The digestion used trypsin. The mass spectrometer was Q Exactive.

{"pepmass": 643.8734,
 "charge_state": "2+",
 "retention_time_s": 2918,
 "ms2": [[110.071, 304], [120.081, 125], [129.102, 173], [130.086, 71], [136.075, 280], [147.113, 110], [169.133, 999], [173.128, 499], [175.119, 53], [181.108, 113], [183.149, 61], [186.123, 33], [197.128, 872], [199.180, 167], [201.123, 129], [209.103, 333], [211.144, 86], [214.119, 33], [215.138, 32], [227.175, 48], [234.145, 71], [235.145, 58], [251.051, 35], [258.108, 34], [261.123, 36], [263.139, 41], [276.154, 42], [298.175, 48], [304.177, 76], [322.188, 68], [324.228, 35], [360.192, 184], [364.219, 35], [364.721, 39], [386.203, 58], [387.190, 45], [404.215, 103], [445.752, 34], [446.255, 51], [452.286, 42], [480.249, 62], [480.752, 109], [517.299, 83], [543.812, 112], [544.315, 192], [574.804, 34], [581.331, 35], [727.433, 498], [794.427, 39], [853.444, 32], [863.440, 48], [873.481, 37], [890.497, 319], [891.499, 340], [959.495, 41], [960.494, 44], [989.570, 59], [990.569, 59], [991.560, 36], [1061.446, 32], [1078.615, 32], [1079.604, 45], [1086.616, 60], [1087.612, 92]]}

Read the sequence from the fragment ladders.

Precursor at m/z 643.8734 and 2+, hence neutral mass 1285.732 Da.

Starting from water plus a proton (19.018), the y series reads from the C-terminus:
y1 147.113: +128.095 = K
y2 276.154: +129.041 = E
y3 404.215: +128.061 = Q
y4 517.299: +113.084 = L/I
y6 727.433: +210.134 = a gap that could be L/I + P
y7 890.497: +163.064 = Y
y8 989.570: +99.073 = V
y9 1086.616: +97.046 = P
The gap from the last y ion to the whole peptide (MH+) is 200.12, which corresponds to a gap that could be L/I + S, or T + V

The b ladder begins at 1.007 (a proton) and is read from the N-terminus:
b2 201.123: +200.116 = a gap that could be L/I + S, or T + V
b3 298.175: +97.052 = P

These singly charged ions give only part of the sequence: [200.116]PVY[210.134]LQEK. Read L as L or I.

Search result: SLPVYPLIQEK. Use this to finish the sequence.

200.116: SL, 200.116 by calculation
210.134: PL, 210.137 by calculation
Peptide mass: 1285.728 Da (calculated).

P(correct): 0.99
Fragment ions: a2 (173.128); y6 (727.433); y7 13C (891.499); y7 (890.497); immonium Y (136.075); int PVY (360.192); y1-H2O (129.102); b2 (201.123); y9^2+ (543.812); y1 (147.113); y3 (404.215); y4 (517.299); y1-NH3 (130.086); y9 (1086.616); y8 13C (990.569); y8 (989.570); y3-H2O (386.203); b3 (298.175); y3-NH3 (387.190); y2 (276.154); int PLIQ (452.286); int PLI (324.228); int PLIQE (581.331); y6^2+ (364.219); y7^2+ (445.752)